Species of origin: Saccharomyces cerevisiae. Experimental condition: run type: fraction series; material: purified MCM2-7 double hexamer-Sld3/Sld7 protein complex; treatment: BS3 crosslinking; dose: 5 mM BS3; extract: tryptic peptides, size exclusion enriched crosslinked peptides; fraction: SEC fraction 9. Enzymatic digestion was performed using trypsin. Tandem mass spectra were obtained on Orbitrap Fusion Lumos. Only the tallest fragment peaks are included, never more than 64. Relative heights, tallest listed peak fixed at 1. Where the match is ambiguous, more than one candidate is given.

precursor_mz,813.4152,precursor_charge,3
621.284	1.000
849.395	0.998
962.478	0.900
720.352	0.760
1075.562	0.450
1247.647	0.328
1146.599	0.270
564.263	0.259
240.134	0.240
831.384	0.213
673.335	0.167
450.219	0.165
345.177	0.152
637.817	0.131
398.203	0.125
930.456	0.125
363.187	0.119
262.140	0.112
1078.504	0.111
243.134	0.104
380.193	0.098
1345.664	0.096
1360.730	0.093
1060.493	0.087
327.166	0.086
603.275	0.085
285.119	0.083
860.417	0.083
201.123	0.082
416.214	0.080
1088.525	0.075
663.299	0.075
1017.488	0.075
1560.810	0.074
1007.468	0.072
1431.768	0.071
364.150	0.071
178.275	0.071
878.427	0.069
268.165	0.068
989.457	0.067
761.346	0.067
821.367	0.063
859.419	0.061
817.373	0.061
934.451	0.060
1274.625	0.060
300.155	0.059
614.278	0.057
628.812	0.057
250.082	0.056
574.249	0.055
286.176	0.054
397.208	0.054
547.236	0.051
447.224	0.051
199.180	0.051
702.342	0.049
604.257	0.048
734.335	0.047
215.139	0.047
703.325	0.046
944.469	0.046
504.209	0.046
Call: GSISASEFVEALTALLEVGNSTDK (firm)
Molecular formula: C105H172N26O40
Theoretical neutral mass: 2437.2224 Da
Matched intensity: 84%
Source protein: Cell division control protein 45 (CDC45, Q08032)
Observed mass: 2437.224 Da
Order not shown by the fragments: G1-S4, S6-V9, D23-K24
Peaks accounted for: y2 at 262.140, y3 at 363.187, y4 at 450.219, y5 at 564.263, y6 at 621.284, y7 at 720.352, y8 at 849.395, y9 at 962.478, y10 at 1075.562, y11 at 1146.599, y12 at 1247.647, y13 at 1360.730, y14 at 1431.768, y15 at 1560.810, b4 at 345.177, b5 at 416.214, b9 at 878.427, b10 at 1007.468, b11 at 1078.504, y5-NH3 at 547.236, y6-H2O at 603.275, y6-NH3 at 604.257, y7-H2O at 702.342, y7-NH3 at 703.325, y8-H2O at 831.384, y9-H2O at 944.469, b3-H2O at 240.134, b4-H2O at 327.166, b5-H2O at 398.203, b7-H2O at 614.278, b8-H2O at 761.346, b9-H2O at 860.417, b10-H2O at 989.457, b11-H2O at 1060.493, b13-H2O at 1274.625, b14-H2O at 1345.664, int SI at 201.123, int LT at 215.139, int LE at 243.134, int ALT-H2O at 268.165, int ALT at 286.176, int VEA at 300.155, int SEF at 364.150, int FVEA at 447.224